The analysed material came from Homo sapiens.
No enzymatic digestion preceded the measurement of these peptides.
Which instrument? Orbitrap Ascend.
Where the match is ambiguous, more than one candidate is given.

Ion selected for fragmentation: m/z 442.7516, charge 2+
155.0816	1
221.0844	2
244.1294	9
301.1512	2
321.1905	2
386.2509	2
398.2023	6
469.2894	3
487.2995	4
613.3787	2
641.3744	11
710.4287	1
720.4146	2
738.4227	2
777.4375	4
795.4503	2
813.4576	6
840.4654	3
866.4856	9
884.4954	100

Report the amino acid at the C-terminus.
A, that is, alanine.

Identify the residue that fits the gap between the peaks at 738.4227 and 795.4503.
The two peaks differ by 57.0276; this matches glycine (G), residue mass 57.0215.

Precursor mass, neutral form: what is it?
883.489 Da, calculated as (m/z − 1.00728) × 2.

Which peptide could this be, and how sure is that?
1) RTKTPGPGA	firm, 99%

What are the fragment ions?
y3: 244.1294
y4: 301.1512
y5: 398.2023
b3: 386.2509
b4: 487.2995
b6: 641.3744
b6^2+: 321.1905
b7: 738.4227
b8: 795.4503
b4-H2O: 469.2894
b7-H2O: 720.4146
b8-H2O: 777.4375
a6: 613.3787
a7: 710.4287
p: 884.4954